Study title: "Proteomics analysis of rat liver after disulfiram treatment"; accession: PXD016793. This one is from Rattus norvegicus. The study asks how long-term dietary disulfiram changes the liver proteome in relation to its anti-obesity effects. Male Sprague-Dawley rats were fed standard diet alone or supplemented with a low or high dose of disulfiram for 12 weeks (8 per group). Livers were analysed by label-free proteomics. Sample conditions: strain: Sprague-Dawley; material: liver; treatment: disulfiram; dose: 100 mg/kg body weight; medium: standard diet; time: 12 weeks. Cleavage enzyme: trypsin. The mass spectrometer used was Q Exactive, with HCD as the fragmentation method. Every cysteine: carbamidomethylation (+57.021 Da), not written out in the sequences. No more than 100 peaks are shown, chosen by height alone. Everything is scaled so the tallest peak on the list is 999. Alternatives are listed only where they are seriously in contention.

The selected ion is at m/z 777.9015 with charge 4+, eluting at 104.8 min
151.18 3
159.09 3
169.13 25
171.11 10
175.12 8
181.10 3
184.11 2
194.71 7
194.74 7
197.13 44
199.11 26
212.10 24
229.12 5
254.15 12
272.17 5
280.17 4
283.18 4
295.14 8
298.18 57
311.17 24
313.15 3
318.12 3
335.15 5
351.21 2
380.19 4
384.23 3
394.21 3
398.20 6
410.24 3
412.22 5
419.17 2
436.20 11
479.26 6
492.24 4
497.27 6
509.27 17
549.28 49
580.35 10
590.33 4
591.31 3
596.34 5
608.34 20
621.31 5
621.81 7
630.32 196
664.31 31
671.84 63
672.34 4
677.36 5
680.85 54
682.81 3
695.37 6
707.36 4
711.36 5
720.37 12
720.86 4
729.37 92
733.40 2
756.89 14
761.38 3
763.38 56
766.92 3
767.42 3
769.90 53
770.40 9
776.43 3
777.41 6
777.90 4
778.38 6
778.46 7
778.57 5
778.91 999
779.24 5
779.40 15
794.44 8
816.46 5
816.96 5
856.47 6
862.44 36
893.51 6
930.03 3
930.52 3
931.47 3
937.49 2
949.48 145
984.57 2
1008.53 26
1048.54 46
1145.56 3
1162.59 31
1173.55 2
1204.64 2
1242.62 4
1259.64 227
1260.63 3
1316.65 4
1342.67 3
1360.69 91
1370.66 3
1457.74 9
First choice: WIHEHPESAYNLVNSPHLKPAWVLDR
Confidence in the match: very likely, 90%
Modified residues: none
Theoretical neutral mass: 3107.5730 Da
Error: +1.3 ppm
Cleavages seen: 7 of 25
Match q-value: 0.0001
Taxon: Rattus norvegicus
Observed mass: 3107.577 Da
Assignments: y1+ at 175.12, y7+ at 856.47, y8+ at 984.57, y13++ at 766.92, y14++ at 816.46, y16++ at 930.03, b11++ at 682.81, a2+ at 272.17, precursor++++ at 777.90, W immonium at 159.09, y13++ 13C at 767.42, y14++ 13C at 816.96, y16++ 13C at 930.52